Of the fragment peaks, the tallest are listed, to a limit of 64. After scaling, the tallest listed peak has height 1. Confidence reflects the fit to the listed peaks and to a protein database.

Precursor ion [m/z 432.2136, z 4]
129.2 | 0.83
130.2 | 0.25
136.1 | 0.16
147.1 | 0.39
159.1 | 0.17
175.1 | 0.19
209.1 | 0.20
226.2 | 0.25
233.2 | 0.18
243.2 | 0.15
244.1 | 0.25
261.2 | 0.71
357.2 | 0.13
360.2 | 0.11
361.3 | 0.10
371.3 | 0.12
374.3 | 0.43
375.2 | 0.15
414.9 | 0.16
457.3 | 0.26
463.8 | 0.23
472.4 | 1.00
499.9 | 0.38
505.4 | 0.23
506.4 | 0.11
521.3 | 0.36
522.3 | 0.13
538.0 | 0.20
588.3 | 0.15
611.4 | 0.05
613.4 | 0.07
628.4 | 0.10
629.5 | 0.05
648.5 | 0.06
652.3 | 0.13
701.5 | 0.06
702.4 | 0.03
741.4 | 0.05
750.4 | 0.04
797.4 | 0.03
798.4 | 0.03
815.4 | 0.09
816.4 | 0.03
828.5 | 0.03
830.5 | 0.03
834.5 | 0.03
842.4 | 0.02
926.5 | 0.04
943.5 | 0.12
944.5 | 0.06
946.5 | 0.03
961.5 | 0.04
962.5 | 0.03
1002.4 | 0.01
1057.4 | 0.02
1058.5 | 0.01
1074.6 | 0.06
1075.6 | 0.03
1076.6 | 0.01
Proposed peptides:
* KNKEQLSDMM[Oxidation]MINK (moderate, 75%)
* KNKEQLSDMMM[Oxidation]INK (very weak, 20%)
Taxon: Homo sapiens
Peak assignments (top candidate):
ion	m/z
b8++	472.4
y1-H2O	129.2
y2	261.2
y3	374.3
y1	147.1
y2-NH3	244.1
b2-NH3	226.2
y4	505.4
b9++	538.0
b7++	414.9
b2	243.2
y3 iso1	375.2
y5	652.3
y3-NH3	357.2
b3	371.3
b8	943.5
b5	628.4
b8 iso1	944.5
b9	1074.6
b6	741.4
b5 iso1	629.5
b8-NH3	926.5
b7	828.5
b9 iso1	1075.6

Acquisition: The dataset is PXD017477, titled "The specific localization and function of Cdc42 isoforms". This one is from Homo sapiens. enzyme=trypsin. Instrument: Orbitrap Fusion (fragmentation by HCD). Fragment masses are of low resolution, good to about 0.5 m/z.